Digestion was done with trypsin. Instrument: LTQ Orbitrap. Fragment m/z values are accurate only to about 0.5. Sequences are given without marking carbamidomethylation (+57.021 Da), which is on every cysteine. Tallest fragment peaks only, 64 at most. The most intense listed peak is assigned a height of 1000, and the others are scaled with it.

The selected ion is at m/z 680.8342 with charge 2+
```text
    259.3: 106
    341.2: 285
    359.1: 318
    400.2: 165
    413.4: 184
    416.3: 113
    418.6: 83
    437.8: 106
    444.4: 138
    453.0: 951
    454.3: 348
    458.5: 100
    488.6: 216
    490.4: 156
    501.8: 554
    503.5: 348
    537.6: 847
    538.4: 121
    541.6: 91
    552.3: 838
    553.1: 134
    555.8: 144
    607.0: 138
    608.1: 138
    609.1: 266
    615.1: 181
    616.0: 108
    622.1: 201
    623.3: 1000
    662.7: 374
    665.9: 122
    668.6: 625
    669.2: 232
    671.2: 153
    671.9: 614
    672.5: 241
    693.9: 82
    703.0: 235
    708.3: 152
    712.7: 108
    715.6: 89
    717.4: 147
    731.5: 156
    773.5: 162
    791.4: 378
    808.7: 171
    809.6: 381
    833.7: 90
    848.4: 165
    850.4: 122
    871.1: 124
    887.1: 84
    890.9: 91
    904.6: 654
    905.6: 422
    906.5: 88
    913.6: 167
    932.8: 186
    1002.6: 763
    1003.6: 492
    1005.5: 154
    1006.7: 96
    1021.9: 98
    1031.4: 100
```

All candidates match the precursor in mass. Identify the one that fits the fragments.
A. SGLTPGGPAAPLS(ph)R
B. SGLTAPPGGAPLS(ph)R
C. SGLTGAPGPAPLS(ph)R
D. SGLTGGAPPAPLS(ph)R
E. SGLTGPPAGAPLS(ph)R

(A)
b and y ion matches: 12 for A, 8 for B, 10 for C, 10 for D and 10 for E.

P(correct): 99%
Fragment annotation: 341.2: b4-H2O; 359.1: b4; 454.3: y4-H3PO4; 501.8: y10^2; 503.5: y11-H3PO4^2; 552.3: y4; 609.1: y12^2; 623.3: y5; 671.9: prec-H2O^2; 773.5: y7-H2O; 791.4: y7; 809.6: b10; 848.4: y8; 904.6: y10-H3PO4; 1002.6: y10; 1003.6: y10 iso1; 1005.5: y11-H3PO4; 1006.7: y11-H3PO4 iso1